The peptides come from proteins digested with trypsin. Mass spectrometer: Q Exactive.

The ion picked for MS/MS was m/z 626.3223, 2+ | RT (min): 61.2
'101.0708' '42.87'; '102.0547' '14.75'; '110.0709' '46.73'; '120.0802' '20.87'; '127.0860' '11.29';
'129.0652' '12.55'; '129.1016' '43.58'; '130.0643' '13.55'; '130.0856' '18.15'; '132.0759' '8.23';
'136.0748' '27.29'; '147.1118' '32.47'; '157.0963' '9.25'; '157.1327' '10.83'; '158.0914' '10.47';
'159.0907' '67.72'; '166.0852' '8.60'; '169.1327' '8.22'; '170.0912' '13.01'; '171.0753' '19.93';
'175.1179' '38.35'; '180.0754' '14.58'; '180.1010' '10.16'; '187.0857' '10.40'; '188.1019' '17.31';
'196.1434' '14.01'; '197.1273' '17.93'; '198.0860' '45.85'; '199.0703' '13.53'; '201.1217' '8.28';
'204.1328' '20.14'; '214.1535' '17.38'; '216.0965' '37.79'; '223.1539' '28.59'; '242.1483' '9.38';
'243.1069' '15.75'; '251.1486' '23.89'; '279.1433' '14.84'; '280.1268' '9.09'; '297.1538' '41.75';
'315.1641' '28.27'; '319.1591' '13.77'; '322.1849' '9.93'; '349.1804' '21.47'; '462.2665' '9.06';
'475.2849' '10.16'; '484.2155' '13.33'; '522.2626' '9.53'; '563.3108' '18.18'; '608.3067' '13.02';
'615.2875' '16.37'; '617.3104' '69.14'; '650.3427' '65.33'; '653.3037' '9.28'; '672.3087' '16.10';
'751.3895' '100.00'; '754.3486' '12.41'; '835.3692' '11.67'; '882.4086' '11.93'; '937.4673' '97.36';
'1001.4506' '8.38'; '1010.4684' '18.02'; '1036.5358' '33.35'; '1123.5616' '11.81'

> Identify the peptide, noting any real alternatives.
QSVWTSTISSR [almost certain, 99%]

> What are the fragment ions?
101.07,a1
158.09,y1-NH3
159.09,immonium W
175.12,y1
188.10,a2
198.09,b2-H2O
199.07,b2-NH3
201.12,int(IS)
216.10,b2
297.15,b3-H2O
315.16,b3
349.18,y3
462.27,y4
484.22,b4-NH3
563.31,y5
617.31,precursor-H2O++
650.34,y6
751.39,y7
937.47,y8
1036.54,y9
1123.56,y10

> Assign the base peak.
Identity of m/z 751.3895: y7 - the last 7 residues (TSTISSR), charge 1+.

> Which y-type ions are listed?
y1, y3, y4, y5, y6, y7, y8, y9 and y10.